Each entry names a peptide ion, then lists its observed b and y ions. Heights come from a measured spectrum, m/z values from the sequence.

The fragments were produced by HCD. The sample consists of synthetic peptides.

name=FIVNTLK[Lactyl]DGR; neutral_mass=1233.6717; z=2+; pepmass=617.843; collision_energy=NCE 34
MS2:
"1087.611","4" = y9
"974.527","100" = y8
"875.458","73" = y7
"761.415","33" = y6
"660.367","24" = y5
"575.319","2" = b5
"547.283","22" = y4
"474.271","2" = b4
"360.228","3" = b3
"347.167","12" = y3
"261.160","50" = b2
"232.140","37" = y2
"175.119","19" = y1
//

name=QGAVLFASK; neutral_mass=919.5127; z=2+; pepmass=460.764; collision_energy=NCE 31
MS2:
"792.461","9" = y8
"774.414","2" = b8
"735.440","11" = y7
"687.382","1" = b7
"664.403","17" = y6
"616.345","1" = b6
"565.334","47" = y5
"452.250","100" = y4
"368.224","1" = y7++
"356.193","3" = b4
"332.705","2" = y6++
"305.182","25" = y3
"283.171","3" = y5++
"257.124","7" = b3
"234.145","40" = y2
"226.629","1" = y4++
"186.087","7" = b2
"147.113","32" = y1
//

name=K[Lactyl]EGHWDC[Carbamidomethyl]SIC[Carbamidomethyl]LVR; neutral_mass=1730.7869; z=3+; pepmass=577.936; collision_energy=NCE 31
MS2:
"1208.555","3" = y9
"825.353","44" = b6
"710.326","19" = b5
"604.781","2" = y9++
"547.302","4" = y4
"524.246","57" = b4
"511.742","1" = y8++
"493.195","2" = b7++
"413.180","100" = b6++
"387.271","75" = y3
"387.187","14" = b3
"355.666","10" = b5++
"330.166","20" = b2
"274.187","87" = y2
"262.627","4" = b4++
"175.119","89" = y1
//

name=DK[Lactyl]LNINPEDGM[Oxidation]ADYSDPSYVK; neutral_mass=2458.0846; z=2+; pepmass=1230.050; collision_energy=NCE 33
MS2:
"958.452","21" = y8
"656.361","26" = b5
"593.329","95" = y5
"543.277","28" = b4
"429.234","35" = b3
"316.150","100" = b2
"246.181","14" = y2
"147.113","15" = y1
//

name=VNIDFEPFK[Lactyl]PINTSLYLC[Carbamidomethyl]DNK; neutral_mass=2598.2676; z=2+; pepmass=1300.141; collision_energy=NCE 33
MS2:
"649.297","12" = y5
"442.230","21" = b4
"376.183","34" = y3
"327.203","17" = b3
"261.156","32" = y2
"214.119","100" = b2
"147.113","15" = y1
//

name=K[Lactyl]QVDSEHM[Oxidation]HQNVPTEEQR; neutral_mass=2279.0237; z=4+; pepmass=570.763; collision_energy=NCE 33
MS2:
"759.363","100" = y6
"759.352","100" = b6
"711.807","27" = b11++
"662.310","19" = y5
"654.786","9" = b10++
"590.756","6" = b9++
"561.263","12" = y4
"543.277","6" = b4
"540.247","4" = b13+++
"507.900","5" = y12+++
"507.897","5" = b12+++
"474.874","38" = b11+++
"436.859","8" = b10+++
"432.220","5" = y3
"428.250","4" = b3
"380.185","21" = y6++
"380.180","21" = b6++
"329.182","21" = b2
"303.178","11" = y2
"175.119","21" = y1
//

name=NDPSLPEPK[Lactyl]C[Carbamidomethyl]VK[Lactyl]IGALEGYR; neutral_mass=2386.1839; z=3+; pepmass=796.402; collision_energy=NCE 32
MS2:
"1509.725","1" = b12
"1337.688","3" = y11
"1210.541","1" = b10
"1177.658","17" = y10
"1107.043","2" = b19++
"1078.589","28" = y9
"1025.512","2" = b18++
"987.522","1" = y16++
"932.480","1" = b16++
"930.980","1" = y15++
"878.473","58" = y8
"875.938","2" = b15++
"840.419","1" = b14++
"765.389","100" = y7
"753.341","5" = b7
"708.367","16" = y6
"637.330","18" = y5
"624.299","2" = b6
"589.332","4" = y10++
"539.798","1" = y9++
"527.246","27" = b5
"439.740","2" = y8++
"414.162","3" = b4
"395.204","19" = y3
"338.182","7" = y2
"327.130","14" = b3
"230.077","25" = b2
"175.119","39" = y1
//

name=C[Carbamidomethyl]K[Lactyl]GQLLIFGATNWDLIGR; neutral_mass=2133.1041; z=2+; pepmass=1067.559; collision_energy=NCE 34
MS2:
"1773.965","16" = y16
"1588.885","20" = y14
"1475.801","46" = y13
"1362.716","69" = y12
"1249.632","100" = y11
"1102.564","54" = y10
"1045.542","13" = y9
"974.505","15" = y8
"873.458","6" = y7
"759.415","7" = y6
"573.336","11" = y5
"458.309","43" = y4
"418.175","37" = b3
"345.224","9" = y3
"232.140","22" = y2
"175.119","16" = y1
//

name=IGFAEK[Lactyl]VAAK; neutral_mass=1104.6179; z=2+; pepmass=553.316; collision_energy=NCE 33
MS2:
"992.541","100" = y9
"935.520","36" = y8
"788.451","85" = y7
"717.414","54" = y6
"588.372","27" = y5
"518.261","5" = b5
"468.263","15" = y8++
"388.255","19" = y4
"318.181","12" = b3
"289.187","24" = y3
"218.150","14" = y2
"171.113","32" = b2
"147.113","67" = y1
//